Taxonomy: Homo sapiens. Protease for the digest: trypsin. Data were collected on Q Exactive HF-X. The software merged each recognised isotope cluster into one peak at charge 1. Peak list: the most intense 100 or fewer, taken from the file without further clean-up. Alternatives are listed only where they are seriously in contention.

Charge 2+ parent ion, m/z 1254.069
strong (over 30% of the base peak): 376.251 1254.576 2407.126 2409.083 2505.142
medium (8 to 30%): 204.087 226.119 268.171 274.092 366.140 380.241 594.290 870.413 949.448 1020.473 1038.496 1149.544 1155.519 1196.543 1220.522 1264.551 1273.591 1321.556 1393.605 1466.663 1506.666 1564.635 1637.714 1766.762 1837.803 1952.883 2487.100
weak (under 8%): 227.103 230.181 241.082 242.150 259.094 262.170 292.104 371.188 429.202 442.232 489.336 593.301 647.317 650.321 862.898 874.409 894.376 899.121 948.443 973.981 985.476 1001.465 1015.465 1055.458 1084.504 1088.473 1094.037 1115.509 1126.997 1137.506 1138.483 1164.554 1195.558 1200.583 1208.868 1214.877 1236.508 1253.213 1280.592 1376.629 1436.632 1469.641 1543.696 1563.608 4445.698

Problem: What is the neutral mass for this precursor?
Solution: 2506.123 Da, i.e. (m/z − 1.00728) × 2.

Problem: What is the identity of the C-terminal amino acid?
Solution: Lysine, K.

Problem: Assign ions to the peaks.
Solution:
593.301,y6
650.321,y7 +G
949.448,y12
1020.473,y13 +A
1149.544,y14 +E
1264.551,y15 +D
1393.605,y16 +E
1506.666,y17 +L
1637.714,y18 +M
1766.762,y19 +E
1837.803,y20 +A
242.150,b2 +LQ
371.188,b3 +E
442.232,b4 +A
870.413,b8
1001.465,b9 +M
1469.641,b13-H2O
226.119,AGP internal

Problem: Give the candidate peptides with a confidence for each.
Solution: LQEALDAEMLEDEAGGGGAGPGGAC[+57.0215]K[+4.0251] (0.99)